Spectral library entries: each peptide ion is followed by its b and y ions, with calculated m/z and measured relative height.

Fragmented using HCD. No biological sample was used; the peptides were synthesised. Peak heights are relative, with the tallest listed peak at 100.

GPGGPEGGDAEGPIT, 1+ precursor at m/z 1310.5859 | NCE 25
330.202 (3.0) = y3
387.224 (4.0) = y4
495.220 (10.0) = b6
516.266 (2.0) = y5
552.241 (7.0) = b7
587.304 (4.0) = y6
609.263 (8.0) = b8
702.330 (1.0) = y7
724.290 (54.0) = b9
759.352 (4.0) = y8
795.327 (24.0) = b10
816.373 (20.0) = y9
924.369 (93.0) = b11
981.391 (37.0) = b12
1042.469 (23.0) = y11
1078.444 (3.0) = b13
1099.490 (15.0) = y12
1156.512 (33.0) = y13
1191.528 (100.0) = b14
1253.564 (5.0) = y14

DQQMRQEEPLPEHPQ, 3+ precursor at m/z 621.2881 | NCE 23
147.076 (13.0) = y1
244.093 (33.0) = b2
244.129 (15.0) = y2
304.145 (16.0) = y5(2+)
372.151 (11.0) = b3
381.188 (4.0) = y3
394.179 (4.0) = b6(2+)
409.214 (66.0) = y7(2+)
458.701 (26.0) = b7(2+)
473.735 (3.0) = y8(2+)
503.192 (2.0) = b4
523.222 (55.0) = b8(2+)
571.748 (27.0) = b9(2+)
602.286 (2.0) = y10(2+)
607.283 (100.0) = y5
628.290 (13.0) = b10(2+)
659.293 (8.0) = b5
680.336 (14.0) = y11(2+)
720.367 (9.0) = y6
745.856 (21.0) = y12(2+)
787.352 (4.0) = b6
809.886 (53.0) = y13(2+)
817.420 (100.0) = y7
858.394 (9.0) = b14(2+)
916.394 (10.0) = b7
946.463 (3.0) = y8
1045.437 (48.0) = b8
1255.574 (2.0) = b10

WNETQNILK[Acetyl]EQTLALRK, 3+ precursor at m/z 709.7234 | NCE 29
147.113 (33.0) = y1
301.130 (65.0) = b2
303.214 (19.0) = y2
416.298 (18.0) = y3
430.172 (19.0) = b3
487.335 (63.0) = y4
564.840 (32.0) = y9(2+)
600.419 (44.0) = y5
621.382 (64.0) = y10(2+)
677.924 (17.0) = y11(2+)
701.467 (60.0) = y6
734.946 (50.0) = y12(2+)
798.975 (35.0) = y13(2+)
829.525 (59.0) = y7
849.499 (57.0) = y14(2+)
914.020 (74.0) = y15(2+)
958.568 (100.0) = y8
971.042 (53.0) = y16(2+)
991.029 (16.0) = b16(2+)
1128.674 (77.0) = y9
1241.758 (53.0) = y10

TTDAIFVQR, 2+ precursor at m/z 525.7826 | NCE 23
203.103 (38.0) = b2
303.178 (10.0) = y2
318.130 (20.0) = b3
331.703 (1.0) = y5(2+)
389.167 (40.0) = b4
402.246 (19.0) = y3
424.735 (1.0) = y7(2+)
475.259 (6.0) = y8(2+)
502.251 (19.0) = b5
549.314 (100.0) = y4
649.319 (4.0) = b6
662.398 (41.0) = y5
733.436 (24.0) = y6
748.388 (1.0) = b7
848.462 (82.0) = y7
949.510 (3.0) = y8

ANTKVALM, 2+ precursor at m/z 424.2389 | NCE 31
150.058 (100.0) = y1
186.087 (12.0) = b2
263.142 (11.0) = y2
287.135 (2.0) = b3
415.230 (4.0) = b4
433.248 (2.0) = y4
514.298 (7.0) = b5
561.343 (7.0) = y5
585.336 (21.0) = b6
662.391 (14.0) = y6
698.420 (10.0) = b7
776.433 (2.0) = y7

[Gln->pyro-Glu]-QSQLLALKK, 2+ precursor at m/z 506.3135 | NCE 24
147.113 (47.0) = y1
199.071 (4.0) = b2
275.208 (34.0) = y2
327.130 (100.0) = b3
343.252 (2.0) = y6(2+)
388.292 (26.0) = y3
407.281 (12.0) = y7(2+)
440.214 (78.0) = b4
450.797 (4.0) = y8(2+)
459.329 (91.0) = y4
553.298 (26.0) = b5
572.413 (48.0) = y5
624.335 (21.0) = b6
685.497 (16.0) = y6
737.419 (4.0) = b7

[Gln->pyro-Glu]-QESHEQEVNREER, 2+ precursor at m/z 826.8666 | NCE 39
175.119 (86.0) = y1
241.082 (6.0) = b2
304.162 (73.0) = y2
401.712 (4.0) = y6(2+)
433.204 (17.0) = y3
465.173 (100.0) = b4
466.233 (1.0) = y7(2+)
530.263 (20.0) = y8(2+)
589.305 (3.0) = y4
594.215 (69.0) = b5
594.784 (5.0) = y9(2+)
610.768 (4.0) = b10(2+)
663.313 (14.0) = y10(2+)
675.289 (3.0) = b11(2+)
703.348 (4.0) = y5
706.829 (19.0) = y11(2+)
722.274 (34.0) = b6
739.811 (6.0) = b12(2+)
802.417 (7.0) = y6
851.317 (35.0) = b7
931.459 (4.0) = y7
950.385 (11.0) = b8
1059.518 (6.0) = y8
1064.428 (5.0) = b9
1188.560 (4.0) = y9
1220.529 (6.0) = b10
1349.572 (7.0) = b11
1478.614 (7.0) = b12

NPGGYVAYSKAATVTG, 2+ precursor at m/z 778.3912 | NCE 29
177.087 (82.0) = y2
212.103 (100.0) = b2
269.124 (19.0) = b3
276.155 (16.0) = y3
326.146 (53.0) = b4
489.209 (66.0) = b5
519.277 (5.0) = y6
554.775 (8.0) = b11(2+)
588.278 (60.0) = b6
590.293 (9.0) = b12(2+)
640.817 (14.0) = b13(2+)
647.372 (18.0) = y7
659.315 (42.0) = b7
690.351 (8.0) = b14(2+)
721.370 (70.0) = y15(2+)
734.404 (38.0) = y8
740.875 (6.0) = b15(2+)
822.378 (32.0) = b8
897.468 (39.0) = y9
909.410 (12.0) = b9
968.505 (76.0) = y10
1037.505 (9.0) = b10
1067.573 (44.0) = y11
1108.542 (14.0) = b11
1179.579 (21.0) = b12
1230.636 (10.0) = y12
1280.627 (14.0) = b13
1287.658 (22.0) = y13
1344.679 (15.0) = y14

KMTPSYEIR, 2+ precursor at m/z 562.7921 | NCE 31
175.119 (8.0) = y1
260.143 (16.0) = b2
288.203 (22.0) = y2
361.190 (14.0) = b3
382.701 (10.0) = y6(2+)
417.246 (2.0) = y3
433.224 (6.0) = y7(2+)
545.275 (4.0) = b5
580.309 (3.0) = y4
667.341 (8.0) = y5
764.394 (100.0) = y6
837.381 (4.0) = b7
865.441 (82.0) = y7
996.482 (56.0) = y8

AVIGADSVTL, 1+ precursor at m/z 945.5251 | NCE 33
171.113 (100.0) = b2
233.150 (42.8) = y2
284.197 (55.1) = b3
341.218 (83.7) = b4
412.255 (61.2) = b5
527.282 (50.0) = b6
614.314 (82.7) = b7
713.383 (12.2) = b8
775.420 (13.3) = y8
814.430 (11.2) = b9

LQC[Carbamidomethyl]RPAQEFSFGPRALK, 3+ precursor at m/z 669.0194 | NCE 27
147.113 (36.0) = y1
242.150 (37.0) = b2
260.197 (5.0) = y2
292.698 (3.0) = y5(2+)
321.208 (8.0) = y6(2+)
363.689 (3.0) = b6(2+)
394.742 (22.0) = y7(2+)
402.181 (4.0) = b3
427.719 (23.0) = b7(2+)
438.259 (20.0) = y8(2+)
492.240 (58.0) = b8(2+)
511.793 (32.0) = y9(2+)
558.282 (10.0) = b4
565.774 (25.0) = b9(2+)
576.314 (7.0) = y10(2+)
584.388 (20.0) = y5
609.290 (26.0) = b10(2+)
640.343 (7.0) = y11(2+)
641.409 (61.0) = y6
655.334 (4.0) = b5
682.824 (9.0) = b11(2+)
711.335 (5.0) = b12(2+)
724.388 (6.0) = y13(2+)
726.372 (11.0) = b6
788.478 (51.0) = y7
802.439 (13.0) = y14(2+)
837.912 (5.0) = b14(2+)
854.430 (11.0) = b7
873.431 (23.0) = b15(2+)
875.510 (65.0) = y8
882.454 (100.0) = y15(2+)
929.973 (55.0) = b16(2+)
946.483 (24.0) = y16(2+)
983.473 (39.0) = b8
1022.578 (32.0) = y9
1130.541 (9.0) = b9
1151.621 (10.0) = y10
1217.573 (7.0) = b10
1364.642 (2.0) = b11

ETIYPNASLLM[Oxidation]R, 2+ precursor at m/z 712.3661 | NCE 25
231.098 (7.0) = b2
322.154 (1.0) = y2
344.182 (26.0) = b3
435.238 (2.0) = y3
459.247 (35.0) = y8(2+)
507.245 (8.0) = b4
540.779 (27.0) = y9(2+)
548.323 (2.0) = y4
597.321 (1.0) = y10(2+)
635.354 (6.0) = y5
706.392 (4.0) = y6
820.435 (5.0) = y7
917.487 (100.0) = y8
1080.551 (18.0) = y9
1193.635 (3.0) = y10

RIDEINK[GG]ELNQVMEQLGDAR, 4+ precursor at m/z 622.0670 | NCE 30
175.119 (7.0) = y1
246.156 (72.0) = y2
266.148 (3.0) = y5(2+)
270.192 (4.0) = b2
314.177 (3.0) = b5(2+)
330.177 (2.0) = y6(2+)
361.183 (7.0) = y3
385.219 (6.0) = b3
418.204 (100.0) = y4
447.237 (8.0) = b10(3+)
489.923 (10.0) = b11(3+)
492.267 (4.0) = b7(2+)
514.262 (26.0) = b4
522.946 (4.0) = b12(3+)
531.289 (56.0) = y5
556.788 (4.0) = b8(2+)
613.330 (19.0) = b9(2+)
627.346 (29.0) = b5
659.347 (43.0) = y6
670.352 (20.0) = b10(2+)
734.381 (76.0) = b11(2+)
741.389 (23.0) = b6
783.915 (58.0) = b12(2+)
788.390 (52.0) = y7
849.436 (19.0) = b13(2+)
872.936 (3.0) = y14(2+)
913.957 (15.0) = b14(2+)
919.430 (58.0) = y8
977.986 (12.0) = b15(2+)
983.527 (5.0) = b7
1018.499 (7.0) = y9
1112.569 (6.0) = b8
1225.654 (4.0) = b9

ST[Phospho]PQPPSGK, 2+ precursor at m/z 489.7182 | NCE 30
147.113 (4.0) = y1
204.134 (4.0) = y2
269.053 (12.0) = b2
291.166 (3.0) = y3
355.695 (44.0) = y7(2+)
388.219 (7.0) = y4
485.272 (100.0) = y5
494.165 (2.0) = b4
613.330 (10.0) = y6
710.383 (32.0) = y7